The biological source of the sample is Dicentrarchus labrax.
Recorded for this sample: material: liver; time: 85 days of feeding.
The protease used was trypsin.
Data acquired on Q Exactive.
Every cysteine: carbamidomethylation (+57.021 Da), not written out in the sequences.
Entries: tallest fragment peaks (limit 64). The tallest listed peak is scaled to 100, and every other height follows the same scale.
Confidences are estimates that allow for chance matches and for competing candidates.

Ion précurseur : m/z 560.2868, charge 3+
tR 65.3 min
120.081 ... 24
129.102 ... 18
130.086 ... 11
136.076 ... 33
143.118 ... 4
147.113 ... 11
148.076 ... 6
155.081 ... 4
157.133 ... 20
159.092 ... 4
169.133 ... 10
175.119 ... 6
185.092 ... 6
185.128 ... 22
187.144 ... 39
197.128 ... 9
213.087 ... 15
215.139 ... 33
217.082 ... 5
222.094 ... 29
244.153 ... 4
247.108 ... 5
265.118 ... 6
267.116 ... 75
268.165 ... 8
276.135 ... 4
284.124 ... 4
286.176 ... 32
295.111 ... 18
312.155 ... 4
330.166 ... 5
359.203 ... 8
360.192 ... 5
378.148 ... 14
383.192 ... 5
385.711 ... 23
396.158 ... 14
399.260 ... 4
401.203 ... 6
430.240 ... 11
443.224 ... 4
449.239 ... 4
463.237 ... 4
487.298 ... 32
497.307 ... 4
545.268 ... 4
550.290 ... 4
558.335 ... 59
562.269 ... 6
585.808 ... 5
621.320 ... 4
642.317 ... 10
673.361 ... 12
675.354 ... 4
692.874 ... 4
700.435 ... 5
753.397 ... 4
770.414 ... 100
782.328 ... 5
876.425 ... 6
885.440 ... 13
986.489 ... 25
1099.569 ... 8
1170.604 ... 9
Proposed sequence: MYTLALTDPDAPSRK
Assignment confidence: very strong
Elemental formula: C73H119N19O24S; From protein: Phosphatidylethanolamine binding protein 1 (A0A8C4HJV6); Neutral mass: 1677.839 Da
Fragment annotation:
m/z 129.102: y1-H2O
m/z 130.086: y1-NH3
m/z 136.076: imm(Y)
m/z 147.113: y1
m/z 157.133: internal-LA-CO
m/z 185.092: internal-PS
m/z 185.128: internal-LA
m/z 187.144: internal-TL-CO
m/z 197.128: internal-TL-H2O
m/z 213.087: internal-DP
m/z 215.139: internal-TL
m/z 217.082: internal-TD
m/z 244.153: y4 2+
m/z 247.108: internal-YT-H2O
m/z 265.118: internal-YT
m/z 267.116: a2
m/z 268.165: internal-TLA-H2O
m/z 284.124: internal-PDA
m/z 286.176: internal-TLA
m/z 295.111: b2
m/z 312.155: internal-LTD-H2O
m/z 330.166: internal-LTD
m/z 378.148: b3-H2O
m/z 385.711: y7 2+
m/z 396.158: b3
m/z 399.260: internal-TLAL
m/z 401.203: internal-ALTD
m/z 443.224: y8 2+
m/z 449.239: internal-YTLA
m/z 487.298: y4
m/z 550.290: y10 2+
m/z 558.335: y5
m/z 562.269: b5-H2O
m/z 585.808: y11 2+
m/z 673.361: y6
m/z 675.354: b6-H2O
m/z 692.874: y13 2+
m/z 770.414: y7
m/z 885.440: y8
m/z 986.489: y9
m/z 1099.569: y10
m/z 1170.604: y11